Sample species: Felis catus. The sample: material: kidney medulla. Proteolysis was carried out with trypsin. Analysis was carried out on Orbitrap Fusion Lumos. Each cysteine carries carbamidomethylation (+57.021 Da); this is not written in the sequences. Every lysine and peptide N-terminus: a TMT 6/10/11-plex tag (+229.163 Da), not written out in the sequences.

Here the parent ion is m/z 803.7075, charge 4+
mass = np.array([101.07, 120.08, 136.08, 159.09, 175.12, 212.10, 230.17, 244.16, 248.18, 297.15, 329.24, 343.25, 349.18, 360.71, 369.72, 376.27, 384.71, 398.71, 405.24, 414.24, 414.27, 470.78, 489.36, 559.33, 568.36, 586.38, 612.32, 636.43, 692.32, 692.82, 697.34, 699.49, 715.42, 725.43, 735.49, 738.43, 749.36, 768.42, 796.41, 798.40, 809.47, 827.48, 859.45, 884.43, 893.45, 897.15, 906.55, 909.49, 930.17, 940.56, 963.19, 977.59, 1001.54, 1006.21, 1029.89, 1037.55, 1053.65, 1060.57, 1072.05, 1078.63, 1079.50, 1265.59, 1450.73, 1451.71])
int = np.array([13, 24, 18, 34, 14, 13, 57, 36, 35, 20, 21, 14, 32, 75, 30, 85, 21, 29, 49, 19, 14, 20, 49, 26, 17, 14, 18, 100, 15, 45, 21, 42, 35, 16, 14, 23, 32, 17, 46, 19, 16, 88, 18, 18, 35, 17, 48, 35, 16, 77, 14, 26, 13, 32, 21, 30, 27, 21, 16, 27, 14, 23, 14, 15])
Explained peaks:
- 101.07: Q immonium
- 120.08: F immonium
- 230.17: tag ion
- 297.15: int PAQ
- 329.24: b1
- 376.27: y1
- 489.36: y2
- 568.36: b4
- 636.43: y3
- 735.49: y4
- 738.43: b6-H2O
- 809.47: b7-H2O
- 827.48: b7
- 906.55: y6
- 940.56: b8
- 977.59: y7
- 1053.65: b9
- 1078.63: y8
Possible peptides:
* VPAATSAIITNDGIGINPAQTAGNVFLK: fairly confident
Modifications: only the fixed ones | Molecular formula: C138[13C]8H241N35[15N]2O43 | Theoretical neutral mass: 3210.8018 Da | Intensity explained: 39% | Bond coverage: 12 of 27 | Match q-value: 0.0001 | From protein: Ubiquitin-fold modifier 1 (RAB31, A0ABI7ZQ74) | Location: 132-159 | Precursor neutral mass: 3210.801 Da